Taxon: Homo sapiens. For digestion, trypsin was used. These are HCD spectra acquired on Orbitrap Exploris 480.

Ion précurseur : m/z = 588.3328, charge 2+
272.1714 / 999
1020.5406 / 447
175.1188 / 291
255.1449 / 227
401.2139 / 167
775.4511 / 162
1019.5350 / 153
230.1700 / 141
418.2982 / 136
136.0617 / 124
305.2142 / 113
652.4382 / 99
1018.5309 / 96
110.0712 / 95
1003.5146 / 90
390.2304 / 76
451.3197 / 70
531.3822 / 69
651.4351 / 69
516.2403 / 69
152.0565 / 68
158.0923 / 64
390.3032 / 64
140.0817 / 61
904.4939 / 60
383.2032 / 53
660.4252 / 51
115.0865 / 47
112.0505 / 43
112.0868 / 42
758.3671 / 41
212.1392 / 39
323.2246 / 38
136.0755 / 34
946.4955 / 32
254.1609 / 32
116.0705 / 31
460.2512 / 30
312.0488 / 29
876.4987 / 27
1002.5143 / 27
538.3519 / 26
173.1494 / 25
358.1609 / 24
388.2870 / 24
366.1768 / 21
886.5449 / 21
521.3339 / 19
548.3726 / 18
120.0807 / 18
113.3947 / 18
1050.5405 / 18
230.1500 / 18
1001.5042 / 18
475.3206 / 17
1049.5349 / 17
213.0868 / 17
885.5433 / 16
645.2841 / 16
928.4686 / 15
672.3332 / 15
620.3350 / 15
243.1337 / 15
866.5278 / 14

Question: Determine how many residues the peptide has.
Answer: It has 7 residues.

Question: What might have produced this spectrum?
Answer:
#1 [TMTpro]-LLEDEPR, 0.99

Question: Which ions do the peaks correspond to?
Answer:
175.1188  y1
272.1714  y2
401.2139  y3
516.2403  y4
645.2841  y5
758.3671  y6
418.2982  b1
531.3822  b2
660.4252  b3
775.4511  b4
904.4939  b5
158.0923  y1-NH3
254.1609  y2-H2O
255.1449  y2-NH3
383.2032  y3-H2O
390.3032  a1
876.4987  a5
243.1337  internal LE
358.1609  internal LED
112.0868  Imm-R-NH3
305.2142  whole tag

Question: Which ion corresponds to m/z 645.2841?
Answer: m/z: 645.2841 | Ion: y5 | Description: the last 5 residues (EDEPR), charge 1+

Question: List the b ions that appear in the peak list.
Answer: b1, b2, b3, b4 and b5.